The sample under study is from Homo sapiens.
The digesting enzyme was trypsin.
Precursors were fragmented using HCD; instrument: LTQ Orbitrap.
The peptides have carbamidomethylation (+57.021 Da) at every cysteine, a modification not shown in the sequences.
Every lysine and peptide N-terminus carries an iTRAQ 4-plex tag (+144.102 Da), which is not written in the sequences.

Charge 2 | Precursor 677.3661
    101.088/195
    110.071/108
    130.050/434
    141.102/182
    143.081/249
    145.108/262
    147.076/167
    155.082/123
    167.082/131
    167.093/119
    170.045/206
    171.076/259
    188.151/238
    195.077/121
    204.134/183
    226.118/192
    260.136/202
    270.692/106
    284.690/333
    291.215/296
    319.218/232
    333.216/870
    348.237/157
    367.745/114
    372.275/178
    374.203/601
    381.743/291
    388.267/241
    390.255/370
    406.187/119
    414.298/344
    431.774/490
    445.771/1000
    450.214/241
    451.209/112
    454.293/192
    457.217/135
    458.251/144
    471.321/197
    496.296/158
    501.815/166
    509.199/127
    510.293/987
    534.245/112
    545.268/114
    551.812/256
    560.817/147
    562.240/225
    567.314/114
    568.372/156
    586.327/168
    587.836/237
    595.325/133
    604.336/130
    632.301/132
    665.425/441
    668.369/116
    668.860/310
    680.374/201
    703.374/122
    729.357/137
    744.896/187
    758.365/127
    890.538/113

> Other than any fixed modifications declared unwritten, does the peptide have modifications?
No, none to report.

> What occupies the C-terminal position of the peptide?
Q, that is, glutamine.

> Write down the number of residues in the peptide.
It has 11 residues.

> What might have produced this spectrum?
LRGPPPQETSQ
Match confidence: very strong

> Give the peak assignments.
130.050 -> y1-NH3 | 147.076 -> y1 | 155.082 -> internal-GP | 226.118 -> internal-PQ | 333.216 -> b5(2+) | 381.743 -> b6(2+) | 414.298 -> b2 | 445.771 -> b7(2+) | 454.293 -> b3-NH3 | 471.321 -> b3 | 510.293 -> b8(2+) | 551.812 -> b9-H2O(2+) | 560.817 -> b9(2+) | 568.372 -> b4 | 595.325 -> b10-H2O(2+) | 604.336 -> b10(2+) | 665.425 -> b5 | 668.369 -> precursor-H2O(2+) | 668.860 -> precursor-NH3(2+) | 890.538 -> b7

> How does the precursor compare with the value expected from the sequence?
The m/z calculates to 677.3658, so the error is +0.5 ppm.

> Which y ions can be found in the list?
y1.